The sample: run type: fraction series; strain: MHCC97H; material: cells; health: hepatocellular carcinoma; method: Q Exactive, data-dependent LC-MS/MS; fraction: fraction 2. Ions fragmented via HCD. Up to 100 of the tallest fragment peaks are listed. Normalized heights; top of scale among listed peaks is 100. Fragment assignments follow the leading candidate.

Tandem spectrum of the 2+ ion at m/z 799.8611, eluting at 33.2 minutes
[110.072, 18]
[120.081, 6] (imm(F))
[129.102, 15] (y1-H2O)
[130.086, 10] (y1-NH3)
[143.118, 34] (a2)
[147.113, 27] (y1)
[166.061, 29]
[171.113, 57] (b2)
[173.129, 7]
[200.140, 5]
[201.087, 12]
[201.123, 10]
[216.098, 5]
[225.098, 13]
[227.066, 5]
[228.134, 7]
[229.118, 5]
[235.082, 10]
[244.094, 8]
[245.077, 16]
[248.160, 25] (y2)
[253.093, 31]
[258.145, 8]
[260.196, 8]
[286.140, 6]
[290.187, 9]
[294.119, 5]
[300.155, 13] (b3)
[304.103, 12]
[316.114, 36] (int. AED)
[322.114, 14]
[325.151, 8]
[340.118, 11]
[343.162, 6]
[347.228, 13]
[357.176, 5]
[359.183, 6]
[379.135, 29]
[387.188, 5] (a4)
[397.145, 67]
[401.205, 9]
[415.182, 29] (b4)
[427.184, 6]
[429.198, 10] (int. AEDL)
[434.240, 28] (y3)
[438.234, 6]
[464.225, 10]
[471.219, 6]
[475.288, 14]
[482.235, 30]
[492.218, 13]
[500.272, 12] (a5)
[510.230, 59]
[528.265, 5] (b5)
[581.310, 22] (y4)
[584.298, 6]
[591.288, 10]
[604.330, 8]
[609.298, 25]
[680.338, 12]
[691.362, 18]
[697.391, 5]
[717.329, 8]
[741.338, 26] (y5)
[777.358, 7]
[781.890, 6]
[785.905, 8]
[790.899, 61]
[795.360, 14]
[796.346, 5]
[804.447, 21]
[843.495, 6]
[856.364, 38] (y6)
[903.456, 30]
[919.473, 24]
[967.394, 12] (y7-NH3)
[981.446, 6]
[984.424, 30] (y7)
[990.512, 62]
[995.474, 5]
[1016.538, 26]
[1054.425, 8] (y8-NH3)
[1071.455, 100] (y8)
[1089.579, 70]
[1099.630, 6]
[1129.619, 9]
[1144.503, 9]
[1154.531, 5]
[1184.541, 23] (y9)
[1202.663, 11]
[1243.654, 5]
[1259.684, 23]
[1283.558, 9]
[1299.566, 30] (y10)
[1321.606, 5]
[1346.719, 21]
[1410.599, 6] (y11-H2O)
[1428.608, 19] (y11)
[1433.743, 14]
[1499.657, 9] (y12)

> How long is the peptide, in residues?
Peptide length = 13 residues.

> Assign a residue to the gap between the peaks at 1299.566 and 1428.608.
Here the gap is 129.042, a match for glutamate (E) with its residue mass of 129.043.

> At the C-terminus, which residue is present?
Residue: lysine (K).

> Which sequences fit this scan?
1. VAEDLSQDC[Carbamidomethyl]FWTK (prob. 0.99)

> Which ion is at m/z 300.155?
It is b3 at m/z 300.155: the first 3 residues (VAE), charge 1+.

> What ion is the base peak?
Identity of m/z 1071.455: y8 - the last 8 residues (SQDCFWTK), charge 1+.